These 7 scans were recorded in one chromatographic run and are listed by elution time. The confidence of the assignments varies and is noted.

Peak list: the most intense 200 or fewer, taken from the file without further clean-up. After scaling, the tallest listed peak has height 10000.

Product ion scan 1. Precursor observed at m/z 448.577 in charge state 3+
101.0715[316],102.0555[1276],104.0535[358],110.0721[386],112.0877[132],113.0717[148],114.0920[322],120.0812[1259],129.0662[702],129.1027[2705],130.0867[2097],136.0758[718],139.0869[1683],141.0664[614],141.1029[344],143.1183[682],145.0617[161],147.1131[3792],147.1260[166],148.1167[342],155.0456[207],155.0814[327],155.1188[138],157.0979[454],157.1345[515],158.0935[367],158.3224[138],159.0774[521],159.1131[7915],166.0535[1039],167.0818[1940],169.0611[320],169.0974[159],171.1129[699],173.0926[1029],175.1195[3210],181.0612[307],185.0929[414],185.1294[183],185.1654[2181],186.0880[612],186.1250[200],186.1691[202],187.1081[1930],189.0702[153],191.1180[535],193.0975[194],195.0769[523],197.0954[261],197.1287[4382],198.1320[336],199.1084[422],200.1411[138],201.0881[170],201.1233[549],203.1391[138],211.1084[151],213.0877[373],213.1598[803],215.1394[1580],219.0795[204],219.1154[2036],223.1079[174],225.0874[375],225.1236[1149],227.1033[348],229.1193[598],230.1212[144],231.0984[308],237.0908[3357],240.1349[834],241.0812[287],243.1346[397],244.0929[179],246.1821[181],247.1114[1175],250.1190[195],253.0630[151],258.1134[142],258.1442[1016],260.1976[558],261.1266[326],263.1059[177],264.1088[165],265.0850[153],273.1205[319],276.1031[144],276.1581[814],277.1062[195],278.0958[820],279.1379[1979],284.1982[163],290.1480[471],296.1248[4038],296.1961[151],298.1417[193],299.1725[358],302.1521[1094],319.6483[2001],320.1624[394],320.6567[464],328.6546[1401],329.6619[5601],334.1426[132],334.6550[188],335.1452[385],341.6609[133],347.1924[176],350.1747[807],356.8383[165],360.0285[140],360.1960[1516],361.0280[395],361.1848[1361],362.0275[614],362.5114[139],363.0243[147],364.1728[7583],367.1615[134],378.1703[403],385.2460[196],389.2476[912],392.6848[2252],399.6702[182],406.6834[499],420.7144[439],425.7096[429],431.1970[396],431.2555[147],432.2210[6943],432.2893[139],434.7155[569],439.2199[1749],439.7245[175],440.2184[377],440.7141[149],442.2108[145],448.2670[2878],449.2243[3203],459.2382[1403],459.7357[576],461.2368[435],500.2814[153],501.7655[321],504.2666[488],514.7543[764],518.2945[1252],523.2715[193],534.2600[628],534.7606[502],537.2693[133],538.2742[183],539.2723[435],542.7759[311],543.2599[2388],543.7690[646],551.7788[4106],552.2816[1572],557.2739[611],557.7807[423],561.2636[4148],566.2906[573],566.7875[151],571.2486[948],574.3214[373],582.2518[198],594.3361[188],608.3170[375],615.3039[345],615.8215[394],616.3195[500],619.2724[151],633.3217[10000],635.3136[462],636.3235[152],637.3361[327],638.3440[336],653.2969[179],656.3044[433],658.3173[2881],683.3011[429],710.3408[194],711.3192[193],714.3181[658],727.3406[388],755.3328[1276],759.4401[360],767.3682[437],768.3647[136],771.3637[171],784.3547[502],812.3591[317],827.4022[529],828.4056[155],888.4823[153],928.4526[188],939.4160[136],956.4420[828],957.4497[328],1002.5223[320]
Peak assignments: 147.1131 y1 +K, 276.1581 y2 +E, 347.1924 y3 +A, 461.2368 y4 +N, 574.3214 y5 +I, 759.4401 y6 +K(cam), 888.4823 y7 +E, 1002.5223 y8 +N, 501.7655 y8 2+, 566.2906 y9 2+ +E, 615.8215 y10 2+ +V, 213.1598 b2 +IV, 129.1027 y1-H2O, 130.0867 y1-NH3, 258.1442 y2-H2O, 439.2199 b4-NH3, 185.1654 a2, 102.0555 Imm-E, 148.1167 y1 iso1, 186.1691 a2 iso1, 566.7875 y9 2+ iso1, 616.3195 y10 2+ iso1
Sequences that fit:
- IVENEK(cam)INAEK [20%]
- IVENEK(cam)LNAEK [20%]

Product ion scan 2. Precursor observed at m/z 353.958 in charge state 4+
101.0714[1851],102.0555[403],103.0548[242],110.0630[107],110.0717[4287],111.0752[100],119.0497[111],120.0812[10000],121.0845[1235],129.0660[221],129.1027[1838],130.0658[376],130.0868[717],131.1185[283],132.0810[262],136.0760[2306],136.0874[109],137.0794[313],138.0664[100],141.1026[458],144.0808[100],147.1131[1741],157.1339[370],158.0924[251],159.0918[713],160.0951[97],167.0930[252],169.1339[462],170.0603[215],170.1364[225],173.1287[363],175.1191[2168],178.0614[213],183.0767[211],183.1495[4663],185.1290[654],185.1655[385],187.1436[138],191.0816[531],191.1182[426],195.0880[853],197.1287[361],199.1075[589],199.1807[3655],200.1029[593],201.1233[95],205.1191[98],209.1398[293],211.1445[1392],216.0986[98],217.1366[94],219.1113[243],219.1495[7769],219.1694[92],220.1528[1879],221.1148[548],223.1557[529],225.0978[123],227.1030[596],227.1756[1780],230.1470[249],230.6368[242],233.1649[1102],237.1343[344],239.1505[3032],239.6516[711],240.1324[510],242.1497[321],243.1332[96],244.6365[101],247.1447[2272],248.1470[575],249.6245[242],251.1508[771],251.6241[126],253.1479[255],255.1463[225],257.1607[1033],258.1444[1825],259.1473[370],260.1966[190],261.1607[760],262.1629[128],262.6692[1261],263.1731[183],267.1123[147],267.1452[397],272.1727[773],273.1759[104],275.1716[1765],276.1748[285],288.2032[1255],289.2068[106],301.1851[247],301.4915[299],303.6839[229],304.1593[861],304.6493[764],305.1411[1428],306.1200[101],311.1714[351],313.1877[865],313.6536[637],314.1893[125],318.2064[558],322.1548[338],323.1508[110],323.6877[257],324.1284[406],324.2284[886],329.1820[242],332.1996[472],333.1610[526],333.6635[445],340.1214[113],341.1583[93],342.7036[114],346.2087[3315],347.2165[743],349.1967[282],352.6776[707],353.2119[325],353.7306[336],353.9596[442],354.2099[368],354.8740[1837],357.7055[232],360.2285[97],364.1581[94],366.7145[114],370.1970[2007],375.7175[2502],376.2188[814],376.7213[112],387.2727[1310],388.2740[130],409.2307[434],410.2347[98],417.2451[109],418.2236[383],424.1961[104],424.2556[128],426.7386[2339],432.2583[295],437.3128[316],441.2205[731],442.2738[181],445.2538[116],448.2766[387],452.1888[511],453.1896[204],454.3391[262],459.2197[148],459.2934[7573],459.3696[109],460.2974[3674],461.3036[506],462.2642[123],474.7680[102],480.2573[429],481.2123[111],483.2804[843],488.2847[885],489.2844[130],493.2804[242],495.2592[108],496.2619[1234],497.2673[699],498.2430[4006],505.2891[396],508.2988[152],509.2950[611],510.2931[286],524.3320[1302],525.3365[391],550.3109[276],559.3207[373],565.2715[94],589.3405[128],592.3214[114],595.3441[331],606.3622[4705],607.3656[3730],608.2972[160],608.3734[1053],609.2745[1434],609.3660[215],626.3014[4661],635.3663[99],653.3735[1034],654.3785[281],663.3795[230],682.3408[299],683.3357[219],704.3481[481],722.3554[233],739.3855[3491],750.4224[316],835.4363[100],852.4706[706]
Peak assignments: 175.1191 y1 +R, 288.2032 y2 +L, 387.2727 y3 +V, 524.3320 y4 +H, 262.6692 y4 2+, 653.3735 y5 +E, 750.4224 y6 +P, 375.7175 y6 2+, 432.2583 y7 2+ +L, 251.1508 b2 +HI, 550.3109 b4 +NK(cam), 332.1996 b5 2+ +L, 158.0924 y1-NH3, 635.3663 y5-H2O, 366.7145 y6-H2O 2+, 267.1452 b4-NH3 2+, 323.6877 b5-NH3 2+, 223.1557 a2, 353.9596 precursor 4+, 102.0555 Imm-E, 110.0717 Imm-H, 111.0752 Imm-H iso1, 263.1731 y4 2+ iso1, 289.2068 y2 iso1, 354.2099 precursor 4+ iso1, 376.2188 y6 2+ iso1, 376.7213 y6 2+ iso2, 388.2740 y3 iso1, 525.3365 y4 iso1, 654.3785 y5 iso1
Sequences that fit:
- HINK(cam)LPEHVLR [35%]

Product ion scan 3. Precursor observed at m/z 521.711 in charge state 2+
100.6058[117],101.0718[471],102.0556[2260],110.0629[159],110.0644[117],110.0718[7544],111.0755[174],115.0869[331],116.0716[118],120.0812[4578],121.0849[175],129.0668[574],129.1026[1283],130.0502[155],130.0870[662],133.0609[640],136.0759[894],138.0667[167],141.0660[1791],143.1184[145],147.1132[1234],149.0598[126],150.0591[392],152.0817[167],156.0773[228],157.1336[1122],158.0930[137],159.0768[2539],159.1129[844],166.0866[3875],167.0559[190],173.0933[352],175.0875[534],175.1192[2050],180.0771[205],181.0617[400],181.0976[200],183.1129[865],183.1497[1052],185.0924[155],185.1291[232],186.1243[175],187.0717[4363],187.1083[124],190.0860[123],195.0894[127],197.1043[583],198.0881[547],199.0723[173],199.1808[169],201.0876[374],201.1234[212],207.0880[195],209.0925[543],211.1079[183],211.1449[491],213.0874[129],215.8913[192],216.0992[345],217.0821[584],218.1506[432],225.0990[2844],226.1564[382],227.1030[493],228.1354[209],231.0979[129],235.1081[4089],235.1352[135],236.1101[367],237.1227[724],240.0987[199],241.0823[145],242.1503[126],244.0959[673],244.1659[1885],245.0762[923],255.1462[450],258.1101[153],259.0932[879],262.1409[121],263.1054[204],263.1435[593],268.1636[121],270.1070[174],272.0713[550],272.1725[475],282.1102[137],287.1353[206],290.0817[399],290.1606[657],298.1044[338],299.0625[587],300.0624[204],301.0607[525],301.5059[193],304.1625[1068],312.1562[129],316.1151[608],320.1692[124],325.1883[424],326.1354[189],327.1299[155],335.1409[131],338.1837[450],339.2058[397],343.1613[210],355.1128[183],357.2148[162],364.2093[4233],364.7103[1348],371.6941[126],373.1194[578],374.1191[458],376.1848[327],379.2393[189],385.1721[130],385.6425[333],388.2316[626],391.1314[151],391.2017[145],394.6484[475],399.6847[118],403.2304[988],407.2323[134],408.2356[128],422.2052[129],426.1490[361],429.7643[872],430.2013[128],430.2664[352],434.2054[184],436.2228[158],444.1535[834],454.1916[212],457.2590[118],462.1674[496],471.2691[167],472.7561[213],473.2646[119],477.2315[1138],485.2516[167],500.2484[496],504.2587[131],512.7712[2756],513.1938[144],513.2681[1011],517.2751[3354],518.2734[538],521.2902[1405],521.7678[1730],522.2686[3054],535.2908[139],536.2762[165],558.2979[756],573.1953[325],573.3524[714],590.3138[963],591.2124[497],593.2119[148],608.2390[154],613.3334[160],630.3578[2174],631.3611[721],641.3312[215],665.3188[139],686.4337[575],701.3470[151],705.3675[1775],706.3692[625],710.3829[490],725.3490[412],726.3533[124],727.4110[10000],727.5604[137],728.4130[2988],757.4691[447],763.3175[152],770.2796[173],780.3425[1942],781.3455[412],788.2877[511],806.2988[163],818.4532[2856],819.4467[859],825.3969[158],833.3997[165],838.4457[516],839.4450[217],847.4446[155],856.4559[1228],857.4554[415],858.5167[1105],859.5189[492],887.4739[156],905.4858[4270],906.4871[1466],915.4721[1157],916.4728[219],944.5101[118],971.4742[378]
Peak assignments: 166.0866 y1 +F, 237.1227 y2 +A, 290.0817 b2 +EC(cam), 391.1314 b3 +T, 462.1674 b4 +A, 591.2124 b5 +E, 806.2988 b7 +QS, 434.2054 y4-H2O, 272.0713 b2-H2O, 373.1194 b3-H2O, 444.1535 b4-H2O, 573.1953 b5-H2O, 788.2877 b7-H2O, 102.0556 a1, 513.1938 precursor-NH3 2+, 101.0718 Imm-Q, 120.0812 Imm-F, 121.0849 Imm-F iso1
Sequences that fit:
- EC(cam)TAEQSAF [75%]

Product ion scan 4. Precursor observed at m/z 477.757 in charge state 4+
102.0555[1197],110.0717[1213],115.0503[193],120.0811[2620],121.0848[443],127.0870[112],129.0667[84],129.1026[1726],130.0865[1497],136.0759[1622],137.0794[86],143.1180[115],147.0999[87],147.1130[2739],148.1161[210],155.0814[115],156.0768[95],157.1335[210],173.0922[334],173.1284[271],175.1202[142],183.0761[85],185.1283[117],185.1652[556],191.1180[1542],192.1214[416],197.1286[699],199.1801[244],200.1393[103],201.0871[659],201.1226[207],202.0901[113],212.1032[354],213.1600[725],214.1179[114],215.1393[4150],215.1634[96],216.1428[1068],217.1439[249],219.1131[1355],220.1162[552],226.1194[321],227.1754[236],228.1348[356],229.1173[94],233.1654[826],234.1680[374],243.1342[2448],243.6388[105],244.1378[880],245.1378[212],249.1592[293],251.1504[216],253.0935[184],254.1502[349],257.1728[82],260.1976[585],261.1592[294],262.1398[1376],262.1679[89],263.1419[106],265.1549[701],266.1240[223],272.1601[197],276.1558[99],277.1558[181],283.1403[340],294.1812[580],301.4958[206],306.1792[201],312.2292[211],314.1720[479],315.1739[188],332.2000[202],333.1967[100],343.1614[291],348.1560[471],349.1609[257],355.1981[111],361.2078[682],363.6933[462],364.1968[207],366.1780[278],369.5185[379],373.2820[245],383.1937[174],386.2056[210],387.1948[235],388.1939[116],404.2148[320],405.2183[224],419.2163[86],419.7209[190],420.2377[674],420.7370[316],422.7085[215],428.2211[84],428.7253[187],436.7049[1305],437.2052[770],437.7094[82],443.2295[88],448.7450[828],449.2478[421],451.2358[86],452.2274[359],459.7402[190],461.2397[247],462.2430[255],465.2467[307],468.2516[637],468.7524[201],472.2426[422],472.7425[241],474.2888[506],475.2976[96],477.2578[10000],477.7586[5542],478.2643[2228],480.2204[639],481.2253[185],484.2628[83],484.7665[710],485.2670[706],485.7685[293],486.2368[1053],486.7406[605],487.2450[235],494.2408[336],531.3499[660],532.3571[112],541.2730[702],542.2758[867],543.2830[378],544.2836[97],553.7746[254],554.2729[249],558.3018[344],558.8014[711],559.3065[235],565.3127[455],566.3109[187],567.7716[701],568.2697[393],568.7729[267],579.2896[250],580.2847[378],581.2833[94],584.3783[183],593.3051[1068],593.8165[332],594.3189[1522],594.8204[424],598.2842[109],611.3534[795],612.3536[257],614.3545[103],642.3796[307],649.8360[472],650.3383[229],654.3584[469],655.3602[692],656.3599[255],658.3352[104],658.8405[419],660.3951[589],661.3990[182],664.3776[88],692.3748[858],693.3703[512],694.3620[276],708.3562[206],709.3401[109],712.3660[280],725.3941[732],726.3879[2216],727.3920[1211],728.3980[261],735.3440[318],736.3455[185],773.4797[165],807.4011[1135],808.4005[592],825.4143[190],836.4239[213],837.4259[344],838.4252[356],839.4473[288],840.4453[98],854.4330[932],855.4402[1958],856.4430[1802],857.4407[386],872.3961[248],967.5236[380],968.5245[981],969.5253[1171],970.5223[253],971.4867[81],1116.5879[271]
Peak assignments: 147.1130 y1 +K, 333.1967 y2 +W, 201.0871 b2 +AE, 314.1720 b3 +L, 451.2358 b4 +H, 226.1194 b4 2+, 579.2896 b5 +Q, 692.3748 b6 +L, 855.4402 b7 +Y, 428.2211 b7 2+, 968.5245 b8 +L, 484.7665 b8 2+, 129.1026 y1-H2O, 130.0865 y1-NH3, 183.0761 b2-H2O, 837.4259 b7-H2O, 419.2163 b7-H2O 2+, 173.0922 a2, 664.3776 a6, 542.2758 internal-HQLY, 102.0555 Imm-E, 110.0717 Imm-H, 136.0759 Imm-Y, 137.0794 Imm-Y iso1, 148.1161 y1 iso1, 202.0901 b2 iso1, 315.1739 b3 iso1, 419.7209 b7-H2O 2+ iso1, 428.7253 b7 2+ iso1, 485.2670 b8 2+ iso1, 485.7685 b8 2+ iso2, 543.2830 internal-HQLY iso1, 544.2836 internal-HQLY iso2, 838.4252 b7-H2O iso1, 856.4430 b7 iso1, 857.4407 b7 iso2, 969.5253 b8 iso1, 970.5223 b8 iso2
Sequences that fit:
- AELHQLYLSEKYVWK as its M+1 isotope [99%]
Molecular formula: C91H135N21O24
Monoisotopic mass: 1905.9989 Da
Share of listed intensity explained: 22%
Species: Gallus gallus

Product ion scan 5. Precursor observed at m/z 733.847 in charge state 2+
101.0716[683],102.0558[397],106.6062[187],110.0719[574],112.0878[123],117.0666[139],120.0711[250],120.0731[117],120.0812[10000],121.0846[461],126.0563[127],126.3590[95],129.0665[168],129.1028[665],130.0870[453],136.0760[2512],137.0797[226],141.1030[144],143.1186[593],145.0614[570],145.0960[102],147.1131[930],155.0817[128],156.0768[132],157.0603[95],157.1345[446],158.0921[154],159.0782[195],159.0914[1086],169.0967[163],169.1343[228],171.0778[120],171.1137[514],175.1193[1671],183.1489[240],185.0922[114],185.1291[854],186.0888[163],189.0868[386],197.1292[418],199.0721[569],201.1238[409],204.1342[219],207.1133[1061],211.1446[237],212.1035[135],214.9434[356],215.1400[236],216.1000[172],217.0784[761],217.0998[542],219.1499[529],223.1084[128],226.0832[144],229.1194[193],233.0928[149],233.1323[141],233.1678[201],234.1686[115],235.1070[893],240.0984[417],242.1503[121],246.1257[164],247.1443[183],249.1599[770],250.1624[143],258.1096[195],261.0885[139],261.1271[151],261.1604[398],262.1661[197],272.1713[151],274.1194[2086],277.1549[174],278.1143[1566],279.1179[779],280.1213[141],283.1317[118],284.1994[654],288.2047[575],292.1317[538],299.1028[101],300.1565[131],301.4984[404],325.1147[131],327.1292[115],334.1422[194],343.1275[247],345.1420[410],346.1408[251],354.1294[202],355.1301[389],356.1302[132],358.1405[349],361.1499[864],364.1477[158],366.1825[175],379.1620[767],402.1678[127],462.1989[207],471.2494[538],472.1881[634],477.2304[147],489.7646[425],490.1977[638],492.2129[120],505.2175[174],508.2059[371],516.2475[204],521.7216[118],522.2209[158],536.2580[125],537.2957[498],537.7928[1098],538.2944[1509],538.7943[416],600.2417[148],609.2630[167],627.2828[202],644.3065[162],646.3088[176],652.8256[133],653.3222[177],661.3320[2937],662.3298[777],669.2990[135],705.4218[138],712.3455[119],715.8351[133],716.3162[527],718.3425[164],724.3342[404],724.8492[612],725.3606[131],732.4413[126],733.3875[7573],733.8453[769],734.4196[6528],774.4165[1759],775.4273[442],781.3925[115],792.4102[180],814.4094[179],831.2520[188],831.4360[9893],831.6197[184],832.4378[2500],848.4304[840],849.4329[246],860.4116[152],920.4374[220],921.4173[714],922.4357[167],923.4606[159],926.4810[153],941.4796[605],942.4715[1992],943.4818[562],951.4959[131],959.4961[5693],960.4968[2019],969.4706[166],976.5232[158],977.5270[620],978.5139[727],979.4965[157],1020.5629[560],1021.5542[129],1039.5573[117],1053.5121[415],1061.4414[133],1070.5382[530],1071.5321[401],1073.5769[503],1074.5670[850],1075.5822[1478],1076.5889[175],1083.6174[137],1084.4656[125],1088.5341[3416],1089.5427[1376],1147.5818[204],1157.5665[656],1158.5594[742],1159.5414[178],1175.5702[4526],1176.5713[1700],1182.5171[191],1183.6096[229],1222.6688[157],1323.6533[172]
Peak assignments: 175.1193 y1 +R, 288.2047 y2 +L, 661.3320 y5 +N(-nh3)EF, 774.4165 y6 +I, 831.4360 y7 +G, 959.4961 y8 +Q, 1088.5341 y9 +E, 1175.5702 y10 +S, 145.0614 b2 +GS, 292.1317 b3 +F, 379.1620 b4 +S, 508.2059 b5 +E, 158.0921 y1-NH3, 644.3065 y5-NH3, 814.4094 y7-NH3, 941.4796 y8-H2O, 942.4715 y8-NH3, 471.2494 y8-H2O 2+, 1070.5382 y9-H2O, 536.2580 y9-NH3 2+, 1157.5665 y10-H2O, 652.8256 y11-H2O 2+, 274.1194 b3-H2O, 361.1499 b4-H2O, 490.1977 b5-H2O, 117.0666 a2, 724.8492 precursor-H2O 2+, 143.1186 internal-GI-CO, 171.1137 internal-GI, 186.0888 internal-QG, 207.1133 internal-SF-CO, 217.0998 internal-SF-H2O, 235.1070 internal-SF, 240.0984 internal-EQ-H2O, 258.1096 internal-EQ, 261.1604 internal-FL, 327.1292 internal-SEQ-H2O, 345.1420 internal-SEQ, 492.2129 internal-FSEQ, 101.0716 Imm-Q, 102.0558 Imm-E, 112.0878 Imm-R-NH3, 120.0812 Imm-F, 121.0846 Imm-F iso1, 653.3222 y11-H2O 2+ iso1, 662.3298 y5 iso1, 832.4378 y7 iso1, 943.4818 y8-NH3 iso1, 960.4968 y8 iso1, 1071.5321 y9-H2O iso1, 1089.5427 y9 iso1, 1176.5713 y10 iso1
Sequences that fit:
- GSFSEQGIN(-nh3)EFLR [70%]

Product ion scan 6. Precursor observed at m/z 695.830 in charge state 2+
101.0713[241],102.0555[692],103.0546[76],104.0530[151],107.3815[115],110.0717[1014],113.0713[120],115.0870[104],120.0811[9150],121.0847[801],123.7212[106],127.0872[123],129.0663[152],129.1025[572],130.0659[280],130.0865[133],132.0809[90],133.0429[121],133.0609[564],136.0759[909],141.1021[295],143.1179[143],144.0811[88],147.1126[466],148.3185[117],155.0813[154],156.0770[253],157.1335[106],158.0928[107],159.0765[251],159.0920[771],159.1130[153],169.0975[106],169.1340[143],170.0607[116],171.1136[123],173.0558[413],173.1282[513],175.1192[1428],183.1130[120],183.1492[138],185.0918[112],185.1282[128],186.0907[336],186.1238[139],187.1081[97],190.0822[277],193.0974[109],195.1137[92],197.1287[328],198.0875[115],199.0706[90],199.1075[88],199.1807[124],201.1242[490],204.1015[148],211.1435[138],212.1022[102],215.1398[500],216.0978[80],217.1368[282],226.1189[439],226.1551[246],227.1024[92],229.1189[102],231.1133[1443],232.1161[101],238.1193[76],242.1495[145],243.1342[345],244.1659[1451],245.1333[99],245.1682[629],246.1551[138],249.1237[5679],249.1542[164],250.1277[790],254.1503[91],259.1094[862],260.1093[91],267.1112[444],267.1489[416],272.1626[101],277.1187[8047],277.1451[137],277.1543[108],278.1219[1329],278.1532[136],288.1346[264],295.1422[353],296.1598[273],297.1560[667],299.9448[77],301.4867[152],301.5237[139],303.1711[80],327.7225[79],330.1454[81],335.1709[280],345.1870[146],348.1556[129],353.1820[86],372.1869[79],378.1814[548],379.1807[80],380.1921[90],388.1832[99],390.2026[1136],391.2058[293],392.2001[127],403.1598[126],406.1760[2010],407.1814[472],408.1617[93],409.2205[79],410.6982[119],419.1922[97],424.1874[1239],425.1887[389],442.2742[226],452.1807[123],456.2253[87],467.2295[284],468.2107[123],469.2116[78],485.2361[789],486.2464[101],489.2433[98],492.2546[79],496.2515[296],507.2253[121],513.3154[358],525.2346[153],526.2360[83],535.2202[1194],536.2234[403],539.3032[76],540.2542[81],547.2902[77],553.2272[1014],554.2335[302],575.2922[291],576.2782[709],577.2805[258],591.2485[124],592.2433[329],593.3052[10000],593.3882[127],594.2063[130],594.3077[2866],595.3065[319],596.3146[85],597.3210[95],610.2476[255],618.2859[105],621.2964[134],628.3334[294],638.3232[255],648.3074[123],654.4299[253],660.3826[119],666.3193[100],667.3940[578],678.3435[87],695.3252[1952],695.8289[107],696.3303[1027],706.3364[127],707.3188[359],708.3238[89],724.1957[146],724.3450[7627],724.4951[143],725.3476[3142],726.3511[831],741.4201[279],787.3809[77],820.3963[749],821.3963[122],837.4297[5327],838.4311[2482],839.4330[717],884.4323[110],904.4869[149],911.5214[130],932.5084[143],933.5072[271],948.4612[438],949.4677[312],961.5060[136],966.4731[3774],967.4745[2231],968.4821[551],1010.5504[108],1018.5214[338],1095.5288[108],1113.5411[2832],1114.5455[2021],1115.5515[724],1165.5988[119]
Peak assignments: 175.1192 y1 +R, 246.1551 y2 +A, 409.2205 y3 +Y, 496.2515 y4 +S, 593.3052 y5 +P, 297.1560 y5 2+, 724.3450 y6 +M, 837.4297 y7 +I, 966.4731 y8 +E, 1113.5411 y9 +F, 277.1187 b2 +EF, 424.1874 b3 +F, 553.2272 b4 +E, 666.3193 b5 +I, 158.0928 y1-NH3, 575.2922 y5-H2O, 576.2782 y5-NH3, 706.3364 y6-H2O, 707.3188 y6-NH3, 820.3963 y7-NH3, 948.4612 y8-H2O, 1095.5288 y9-H2O, 259.1094 b2-H2O, 406.1760 b3-H2O, 535.2202 b4-H2O, 648.3074 b5-H2O, 102.0555 a1, 249.1237 a2, 525.2346 a4, 638.3232 a5, 695.3252 precursor 2+, 185.0918 internal-PS, 215.1398 internal-EI-CO, 217.1368 internal-IM-CO, 243.1342 internal-EI, 245.1333 internal-IM, 267.1489 internal-FF-CO, 295.1422 internal-FF, 330.1454 internal-PSY-H2O, 348.1556 internal-PSY, 390.2026 internal-FEI, 419.1922 internal-PSYA, 104.0530 Imm-M, 120.0811 Imm-F, 136.0759 Imm-Y, 121.0847 Imm-F iso1, 250.1277 a2 iso1, 278.1219 b2 iso1, 391.2058 internal-FEI iso1, 407.1814 b3-H2O iso1, 425.1887 b3 iso1, 526.2360 a4 iso1, 536.2234 b4-H2O iso1, 554.2335 b4 iso1, 577.2805 y5-NH3 iso1, 594.3077 y5 iso1, 595.3065 y5 iso2, 596.3146 y5 iso3, 695.8289 precursor 2+ iso1, 708.3238 y6-NH3 iso1, 725.3476 y6 iso1, 726.3511 y6 iso2, 821.3963 y7-NH3 iso1, 838.4311 y7 iso1, 839.4330 y7 iso2, 949.4677 y8-H2O iso1, 967.4745 y8 iso1, 968.4821 y8 iso2, 1114.5455 y9 iso1, 1115.5515 y9 iso2
Sequences that fit:
- EFFEIMPSYAR as its M+1 isotope [99%]
Molecular formula: C65H92N14O18S
Monoisotopic mass: 1388.6435 Da
Share of listed intensity explained: 77%
Species: Gallus gallus

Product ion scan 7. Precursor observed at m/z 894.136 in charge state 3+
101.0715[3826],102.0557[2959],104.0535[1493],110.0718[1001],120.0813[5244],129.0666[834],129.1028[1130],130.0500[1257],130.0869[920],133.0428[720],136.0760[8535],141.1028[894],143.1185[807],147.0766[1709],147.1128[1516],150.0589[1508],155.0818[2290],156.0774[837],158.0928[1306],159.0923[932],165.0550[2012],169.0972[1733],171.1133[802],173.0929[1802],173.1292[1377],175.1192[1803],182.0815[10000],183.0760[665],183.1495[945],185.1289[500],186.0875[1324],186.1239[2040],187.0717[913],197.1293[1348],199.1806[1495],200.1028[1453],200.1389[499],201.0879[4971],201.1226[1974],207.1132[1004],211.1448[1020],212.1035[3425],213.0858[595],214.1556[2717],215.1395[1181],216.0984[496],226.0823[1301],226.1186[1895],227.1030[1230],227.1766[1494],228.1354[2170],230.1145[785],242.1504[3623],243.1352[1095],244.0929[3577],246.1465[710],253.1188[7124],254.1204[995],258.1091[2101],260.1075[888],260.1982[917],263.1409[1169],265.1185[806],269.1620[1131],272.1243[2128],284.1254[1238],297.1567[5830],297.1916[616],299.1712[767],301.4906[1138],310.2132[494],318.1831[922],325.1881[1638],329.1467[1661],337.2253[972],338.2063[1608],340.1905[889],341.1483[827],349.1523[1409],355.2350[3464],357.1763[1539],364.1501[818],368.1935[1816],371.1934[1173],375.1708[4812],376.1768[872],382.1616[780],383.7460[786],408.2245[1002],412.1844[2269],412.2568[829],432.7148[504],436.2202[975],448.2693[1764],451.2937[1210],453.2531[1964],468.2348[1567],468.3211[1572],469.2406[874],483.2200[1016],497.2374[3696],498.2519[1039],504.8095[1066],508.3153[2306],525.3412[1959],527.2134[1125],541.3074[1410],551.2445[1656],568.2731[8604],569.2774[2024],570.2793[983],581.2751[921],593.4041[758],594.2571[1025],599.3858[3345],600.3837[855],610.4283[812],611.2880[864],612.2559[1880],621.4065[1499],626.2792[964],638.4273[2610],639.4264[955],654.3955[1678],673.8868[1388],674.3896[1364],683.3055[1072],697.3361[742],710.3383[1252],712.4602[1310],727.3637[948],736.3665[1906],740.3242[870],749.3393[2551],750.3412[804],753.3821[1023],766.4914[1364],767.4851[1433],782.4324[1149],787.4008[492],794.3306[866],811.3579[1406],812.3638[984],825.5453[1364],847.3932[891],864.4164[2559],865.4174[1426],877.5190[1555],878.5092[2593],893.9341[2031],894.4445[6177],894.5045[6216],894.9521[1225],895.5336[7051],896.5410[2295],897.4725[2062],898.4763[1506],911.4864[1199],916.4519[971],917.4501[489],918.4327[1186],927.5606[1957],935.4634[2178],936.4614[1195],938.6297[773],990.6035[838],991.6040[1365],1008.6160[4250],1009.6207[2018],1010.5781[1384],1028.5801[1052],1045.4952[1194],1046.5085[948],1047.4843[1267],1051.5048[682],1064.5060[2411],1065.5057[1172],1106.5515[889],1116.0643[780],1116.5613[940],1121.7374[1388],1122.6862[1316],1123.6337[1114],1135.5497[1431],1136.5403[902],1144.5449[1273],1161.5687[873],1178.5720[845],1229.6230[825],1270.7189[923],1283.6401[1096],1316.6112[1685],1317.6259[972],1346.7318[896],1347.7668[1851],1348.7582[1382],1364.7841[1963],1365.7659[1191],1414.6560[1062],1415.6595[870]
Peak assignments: 182.0815 y1 +Y, 253.1188 y2 +A, 382.1616 y3 +E, 749.3393 y7, 1316.6112 y12, 242.1504 b2 +QI, 355.2350 b3 +L, 468.3211 b4 +L, 525.3412 b5 +G, 638.4273 b6 +I, 766.4914 b7 +Q, 1008.6160 b9 +EL, 1364.7841 b12 +LNE, 364.1501 y3-H2O, 337.2253 b3-H2O, 338.2063 b3-NH3, 451.2937 b4-NH3, 508.3153 b5-NH3, 621.4065 b6-NH3, 877.5190 b8-H2O, 878.5092 b8-NH3, 990.6035 b9-H2O, 1347.7668 b12-NH3, 101.0715 a1, 214.1556 a2, 610.4283 a6, 272.1243 internal-AEA, 284.1254 internal-DPA, 297.1567 internal-PAQ, 299.1712 internal-GIQ, 325.1881 internal-PNI, 329.1467 internal-QAE, 341.1483 internal-NEP, 357.1763 internal-LNE, 368.1935 internal-PAQA, 371.1934 internal-IQE, 412.1844 internal-QDPA, 412.2568 internal-LGIQ, 497.2374 internal-PAQAE, 568.2731 internal-PNIQD, 102.0557 Imm-E, 136.0760 Imm-Y, 254.1204 y2 iso1, 569.2774 internal-PNIQD iso1, 570.2793 internal-PNIQD iso2, 639.4264 b6 iso1, 750.3412 y7 iso1, 1009.6207 b9 iso1, 1317.6259 y12 iso1
Sequences that fit:
- QILLGIQELLNEPNIQDPAQAEAY [90%]
Molecular formula: C119H190N30O40
Monoisotopic mass: 2679.3756 Da
Share of listed intensity explained: 36%

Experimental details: Recorded for this sample: organism: Gallus gallus; fraction: high-pH fraction 7. Proteins were cut into peptides with trypsin. The peptide ions were fragmented by HCD; the mass spectrometer was Q Exactive.